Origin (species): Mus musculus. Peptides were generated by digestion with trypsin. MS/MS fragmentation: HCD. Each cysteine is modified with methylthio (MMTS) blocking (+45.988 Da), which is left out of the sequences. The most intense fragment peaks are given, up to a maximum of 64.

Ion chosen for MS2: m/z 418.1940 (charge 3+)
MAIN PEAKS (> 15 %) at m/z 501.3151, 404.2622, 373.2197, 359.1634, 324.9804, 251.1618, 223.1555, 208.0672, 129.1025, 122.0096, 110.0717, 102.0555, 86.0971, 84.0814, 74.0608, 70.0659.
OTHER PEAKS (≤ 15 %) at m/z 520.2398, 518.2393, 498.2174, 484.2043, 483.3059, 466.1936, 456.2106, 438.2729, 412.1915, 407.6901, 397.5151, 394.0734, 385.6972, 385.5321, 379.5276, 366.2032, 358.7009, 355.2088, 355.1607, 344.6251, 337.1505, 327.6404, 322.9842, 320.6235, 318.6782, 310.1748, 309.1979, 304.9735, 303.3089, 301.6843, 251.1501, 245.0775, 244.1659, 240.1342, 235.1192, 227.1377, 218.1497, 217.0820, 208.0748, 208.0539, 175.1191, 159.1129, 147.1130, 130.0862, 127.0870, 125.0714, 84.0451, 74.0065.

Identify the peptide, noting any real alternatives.
EKDECTPTRK (98%)

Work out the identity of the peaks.
70.0659 (immonium P), 74.0608 (y1++), 84.0451 (immonium E-H2O), 84.0814 (immonium K-NH3), 102.0555 (a1), 129.1025 (y1-H2O), 130.0862 (y1-NH3), 147.1130 (y1), 240.1342 (b2-H2O), 251.1618 (y4++), 301.6843 (y5++), 355.1607 (b3-H2O), 355.2088 (int PTR), 394.0734 (int DEC), 404.2622 (y3), 412.1915 (precursor-H2O+++), 483.3059 (y4-H2O), 484.2043 (b4-H2O), 498.2174 (y8++), 501.3151 (y4)

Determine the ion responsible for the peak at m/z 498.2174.
The ion y8++ gives the peak at m/z 498.2174; it corresponds to the last 8 residues (DECTPTRK), charge 2+.

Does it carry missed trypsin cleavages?
The chain stayed uncut after K2 and R9, which makes 2.